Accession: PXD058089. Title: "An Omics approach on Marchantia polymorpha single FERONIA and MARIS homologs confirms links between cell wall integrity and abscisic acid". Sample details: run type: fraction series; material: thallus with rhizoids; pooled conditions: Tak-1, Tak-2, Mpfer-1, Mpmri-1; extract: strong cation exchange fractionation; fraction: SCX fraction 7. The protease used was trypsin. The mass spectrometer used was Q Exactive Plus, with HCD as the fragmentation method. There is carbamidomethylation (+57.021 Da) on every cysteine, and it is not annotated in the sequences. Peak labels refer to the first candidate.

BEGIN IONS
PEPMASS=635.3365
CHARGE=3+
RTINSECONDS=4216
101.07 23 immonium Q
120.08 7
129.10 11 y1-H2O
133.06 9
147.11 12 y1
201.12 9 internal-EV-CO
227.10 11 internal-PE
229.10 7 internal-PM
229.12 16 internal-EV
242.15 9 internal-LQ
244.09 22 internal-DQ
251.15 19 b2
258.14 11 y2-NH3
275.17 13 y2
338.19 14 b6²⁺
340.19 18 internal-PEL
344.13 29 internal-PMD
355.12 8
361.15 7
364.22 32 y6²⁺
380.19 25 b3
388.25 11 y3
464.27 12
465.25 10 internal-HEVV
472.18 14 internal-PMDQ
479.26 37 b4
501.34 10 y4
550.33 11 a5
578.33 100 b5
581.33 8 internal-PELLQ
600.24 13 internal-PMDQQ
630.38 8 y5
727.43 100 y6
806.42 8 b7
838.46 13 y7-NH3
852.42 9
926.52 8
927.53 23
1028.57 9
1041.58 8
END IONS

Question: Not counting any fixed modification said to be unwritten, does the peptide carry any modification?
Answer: The answer is no.

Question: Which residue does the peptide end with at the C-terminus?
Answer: Residue: lysine (K).

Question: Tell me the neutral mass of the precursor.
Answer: Computed: 1902.988 Da. Method: (m/z − 1.00728) × 3.

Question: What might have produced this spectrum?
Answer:
1. IHEVVPMDQQPELLQK (prob. 99%)

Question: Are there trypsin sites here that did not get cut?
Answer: There are none.

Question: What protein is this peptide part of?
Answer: Signal recognition particle 54 kDa protein (AXG93_461s1210, A0A176VDV4), residues 307 to 322.

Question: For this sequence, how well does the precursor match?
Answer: Theoretical m/z = 635.3364, thus error = +0.2 ppm.